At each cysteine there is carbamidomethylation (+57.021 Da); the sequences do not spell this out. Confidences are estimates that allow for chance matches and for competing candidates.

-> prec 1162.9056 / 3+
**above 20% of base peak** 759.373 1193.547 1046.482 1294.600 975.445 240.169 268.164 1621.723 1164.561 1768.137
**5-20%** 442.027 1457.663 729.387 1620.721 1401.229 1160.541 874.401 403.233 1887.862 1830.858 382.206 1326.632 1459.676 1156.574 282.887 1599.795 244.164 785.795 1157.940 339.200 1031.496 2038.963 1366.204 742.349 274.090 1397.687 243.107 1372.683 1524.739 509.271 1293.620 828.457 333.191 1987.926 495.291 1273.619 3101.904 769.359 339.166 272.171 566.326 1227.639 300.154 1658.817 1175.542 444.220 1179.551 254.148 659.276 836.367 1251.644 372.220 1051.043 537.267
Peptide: LNPGIAYVQGMNEIVGPIYYTFATDPNSQWK (prob. 0.99)
Mods: none
Error: -0.5 ppm
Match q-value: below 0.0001
Species: Sparus aurata
Residues the ladder does not order: L1-G4, Q9-V15, P17-I18, P26-Q29, W30-K31
Ion assignments:
- 759.373: y6
- 1193.547: y10
- 1046.482: y9
- 1294.600: y11
- 975.445: y8
- 268.164: int(PGI)
- 1621.723: y13 13C
- 1457.663: y12
- 729.387: b7
- 1620.721: y13
- 874.401: y7
- 1887.862: y16
- 1830.858: y15
- 382.206: b4
- 1599.795: b15
- 339.200: int(PGIA)
- 742.349: y6-NH3
- 828.457: b8
- 333.191: y2
- 495.291: b5
- 566.326: b6
- 1175.542: y10-H2O
- 444.220: y3-NH3
- 254.148: int(VGP)
- 537.267: int(PIYY)

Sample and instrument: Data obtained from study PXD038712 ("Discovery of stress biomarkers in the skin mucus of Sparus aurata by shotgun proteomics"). Derived from Sparus aurata. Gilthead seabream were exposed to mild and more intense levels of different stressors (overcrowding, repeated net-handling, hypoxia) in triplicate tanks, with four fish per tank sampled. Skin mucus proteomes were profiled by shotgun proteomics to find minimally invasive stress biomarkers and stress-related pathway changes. Conditions of this sample: material: skin mucus; treatment: hypoxia. The digesting enzyme was trypsin. The experiment used Q Exactive as its mass spectrometer.